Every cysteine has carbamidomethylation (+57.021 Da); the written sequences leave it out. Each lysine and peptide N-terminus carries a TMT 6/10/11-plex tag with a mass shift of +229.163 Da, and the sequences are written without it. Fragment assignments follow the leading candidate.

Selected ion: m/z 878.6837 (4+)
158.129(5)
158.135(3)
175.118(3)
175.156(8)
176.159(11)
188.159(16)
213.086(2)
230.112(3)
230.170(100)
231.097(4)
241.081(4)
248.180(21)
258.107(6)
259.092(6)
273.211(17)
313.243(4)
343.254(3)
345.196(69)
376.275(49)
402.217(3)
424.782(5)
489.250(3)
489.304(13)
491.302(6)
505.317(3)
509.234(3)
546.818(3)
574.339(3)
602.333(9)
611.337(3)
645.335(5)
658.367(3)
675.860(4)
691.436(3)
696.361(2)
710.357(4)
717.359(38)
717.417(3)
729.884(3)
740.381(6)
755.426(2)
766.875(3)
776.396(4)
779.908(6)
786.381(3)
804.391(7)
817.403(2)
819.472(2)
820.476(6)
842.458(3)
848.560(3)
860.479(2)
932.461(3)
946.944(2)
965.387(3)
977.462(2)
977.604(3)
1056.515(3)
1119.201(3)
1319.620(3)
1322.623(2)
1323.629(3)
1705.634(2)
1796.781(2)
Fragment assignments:
376.275: y1
491.302: y2
848.560: y3
424.782: y3++
977.604: y4
489.304: y4++
546.818: y5++
611.337: y6++
675.860: y7++
740.381: y8++
977.462: y12++
932.461: y18+++
1056.515: y22+++
345.196: b1
402.217: b2
489.250: b3
602.333: b4
717.359: b5
804.391: b6
658.367: b9++
779.908: b11++
786.381: b6-H2O
574.339: a4
776.396: a6
213.086: int. TE-H2O
231.097: int. TE
241.081: int. EE-H2O
259.092: int. EE
755.426: int. PGKQD
230.170: tag ion
Hits:
#1 N(deam)GSLDSPGKQDTEEDEEEDEKDK (0.99)
Molecular formula: C134[13C]16H239N31[15N]4O60
Theoretical neutral mass: 3510.7145 Da
Mass error: -2.5 ppm
Bonds covered: 16 of 22
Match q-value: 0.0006
Order not shown by the fragments: P7-K9, Q10-D11, T12-D15

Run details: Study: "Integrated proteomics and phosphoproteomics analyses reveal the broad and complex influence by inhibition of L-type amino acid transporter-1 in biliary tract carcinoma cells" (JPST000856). The sample was obtained from Homo sapiens. Recorded for this sample: strain: KKU-100; material: biliary tract cancer cells; extract: whole proteome. The digest was prepared with trypsin. Instrument used: Q Exactive.